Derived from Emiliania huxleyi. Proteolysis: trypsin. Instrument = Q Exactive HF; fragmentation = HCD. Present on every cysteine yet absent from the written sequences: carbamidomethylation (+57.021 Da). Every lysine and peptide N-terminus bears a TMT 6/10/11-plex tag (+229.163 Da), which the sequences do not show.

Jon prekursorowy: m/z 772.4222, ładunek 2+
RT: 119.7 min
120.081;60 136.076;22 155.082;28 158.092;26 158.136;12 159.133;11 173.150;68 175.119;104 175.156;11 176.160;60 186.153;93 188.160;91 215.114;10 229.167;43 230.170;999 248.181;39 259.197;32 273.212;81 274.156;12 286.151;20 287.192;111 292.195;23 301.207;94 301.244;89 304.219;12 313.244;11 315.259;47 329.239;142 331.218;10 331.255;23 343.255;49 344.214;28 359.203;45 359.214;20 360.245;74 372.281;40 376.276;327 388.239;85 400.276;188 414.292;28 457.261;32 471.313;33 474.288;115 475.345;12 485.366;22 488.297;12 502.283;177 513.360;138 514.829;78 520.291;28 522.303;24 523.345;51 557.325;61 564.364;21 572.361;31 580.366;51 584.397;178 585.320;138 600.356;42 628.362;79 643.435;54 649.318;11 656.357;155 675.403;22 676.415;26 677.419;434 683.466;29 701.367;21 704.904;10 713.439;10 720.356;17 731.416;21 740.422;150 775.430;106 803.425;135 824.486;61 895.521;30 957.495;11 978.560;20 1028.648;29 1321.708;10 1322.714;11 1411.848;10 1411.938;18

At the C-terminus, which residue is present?
It is lysine (K).

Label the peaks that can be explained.
y(1) +K (376.28) | y(2) +F (523.35) | y(3) +G (580.37) | y(4) +P (677.42) | y(5) +F (824.49) | y(6) +A (895.52) | b(1) +G (287.19) | b(2) +T (388.24) | b(3) +N (502.28) | b(4) +M(+15.99) (649.32) | b(5) +A (720.36) | y(7)-CH4SO (978.56) | b(4)-CH4SO (585.32) | b(5)-CH4SO (656.36) | b(6)-CH4SO (803.43) | b(8)-CH4SO (957.50) | a(1) (259.20) | a(2) (360.25) | a(3) (474.29) | precursor-CH4SO 2+ (740.42) | F immonium (120.08) | intact tag (230.17)

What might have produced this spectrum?
GTNM(+15.99)AFPGFK
Match confidence: confident